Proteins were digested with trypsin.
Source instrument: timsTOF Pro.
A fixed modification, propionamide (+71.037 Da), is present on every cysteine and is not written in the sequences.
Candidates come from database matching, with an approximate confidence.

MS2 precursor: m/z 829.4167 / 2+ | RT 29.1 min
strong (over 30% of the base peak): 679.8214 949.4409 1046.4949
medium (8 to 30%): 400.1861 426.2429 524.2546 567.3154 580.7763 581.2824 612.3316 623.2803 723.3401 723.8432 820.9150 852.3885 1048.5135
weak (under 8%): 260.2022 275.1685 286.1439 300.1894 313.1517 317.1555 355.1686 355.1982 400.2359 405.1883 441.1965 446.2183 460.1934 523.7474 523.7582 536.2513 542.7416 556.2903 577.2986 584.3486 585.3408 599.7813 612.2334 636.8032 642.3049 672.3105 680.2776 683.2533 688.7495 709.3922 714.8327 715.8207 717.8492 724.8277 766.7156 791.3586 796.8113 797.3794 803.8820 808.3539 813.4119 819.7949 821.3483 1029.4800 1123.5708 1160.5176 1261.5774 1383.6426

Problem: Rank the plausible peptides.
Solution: {"LVSPTNPPGATSSCQK": "99%"}

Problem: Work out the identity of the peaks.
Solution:
ion	m/z
y2	275.17
b3	300.19
PTN internal	313.15
y10++	523.75
y4	536.25
y11++	580.78
y11++ isotope	581.28
b6	612.33
y5	623.28
y13++	679.82
b7	709.39
y14-NH3++	714.83
y14++	723.34
y14++ isotope	723.84
precursor-NH3++	820.92
y8	852.39
y9	949.44
y10-NH3	1029.48
y10	1046.49
y11	1160.52
y12	1261.58
b14	1383.64